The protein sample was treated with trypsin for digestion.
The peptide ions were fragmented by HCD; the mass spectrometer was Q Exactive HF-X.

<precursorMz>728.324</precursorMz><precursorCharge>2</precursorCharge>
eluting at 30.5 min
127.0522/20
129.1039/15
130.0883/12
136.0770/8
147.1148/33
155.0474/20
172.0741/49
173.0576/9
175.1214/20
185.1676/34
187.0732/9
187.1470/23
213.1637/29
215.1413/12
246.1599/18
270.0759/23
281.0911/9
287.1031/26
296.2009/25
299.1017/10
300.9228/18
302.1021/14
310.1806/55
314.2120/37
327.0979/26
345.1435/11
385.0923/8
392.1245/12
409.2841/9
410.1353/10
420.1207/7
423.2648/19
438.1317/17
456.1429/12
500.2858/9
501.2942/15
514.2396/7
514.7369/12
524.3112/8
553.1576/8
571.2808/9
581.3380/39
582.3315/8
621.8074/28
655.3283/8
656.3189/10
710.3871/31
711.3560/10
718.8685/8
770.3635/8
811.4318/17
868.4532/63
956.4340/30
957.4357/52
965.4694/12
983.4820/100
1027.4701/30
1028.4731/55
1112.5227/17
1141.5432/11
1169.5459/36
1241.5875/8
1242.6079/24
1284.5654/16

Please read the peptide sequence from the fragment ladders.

The precursor at m/z 728.324, charge 2+, has a neutral mass of 1454.633 Da.

Take water plus a proton (19.018) as the start and read the y series from the C-terminus:
y1 147.1148: +128.0970 = K
y2 310.1806: +163.0658 = Y
y3 423.2648: +113.0842 = L/I
y4 524.3112: +101.0464 = T
y5 581.3380: +57.0268 = G
y6 710.3871: +129.0491 = E
y7 811.4318: +101.0447 = T
y8 868.4532: +57.0214 = G
y9 983.4820: +115.0288 = D
y10 1112.5227: +129.0407 = E
y11 1169.5459: +57.0232 = G
y12 1284.5654: +115.0195 = tentatively D
Gap between the last y ion and the whole peptide (MH+): 171.08 = a gap that fits G + N (order open)

The b ladder begins at 1.007 (a proton) and is read from the N-terminus:
b2 172.0741: +171.0668 = a gap that fits G + N (order open)
b3 287.1031: +115.0290 = tentatively D

What the steps support is (171.0668 Da)(115.0290 Da)GEDGTEGTLYK; they leave the rest open. L stands for leucine or isoleucine, which have the same mass.

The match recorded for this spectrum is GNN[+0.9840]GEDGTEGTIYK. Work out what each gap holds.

171.0668 = GN (calculated 171.064)
115.0290 = N[+0.9840] (calculated 115.027)
Peptide mass: 1454.616 Da (calculated).

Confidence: almost certain, 98%
Labelled peaks: y1-H2O+ = 129.10, y1-NH3+ = 130.09, Y immonium = 136.08, y1+ = 147.11, b2-NH3+ = 155.05, b2+ = 172.07, internal-N[+0.9840]G = 173.06, internal-GE = 187.07, internal-TI-CO = 187.15, internal-TI = 215.14, b3-NH3+ = 270.08, b3+ = 287.10, internal-N[+0.9840]GE = 302.10, y2+ = 310.18, b4-NH3+ = 327.10, internal-GTEG = 345.14, y3+ = 423.26, b5-NH3+ = 456.14, y4+ = 524.31, y5+ = 581.34, y6+ = 710.39, y7+ = 811.43, y8+ = 868.45, y9-H2O+ = 965.47, y9+ = 983.48, y10+ = 1112.52, y11+ = 1169.55, y12+ = 1284.57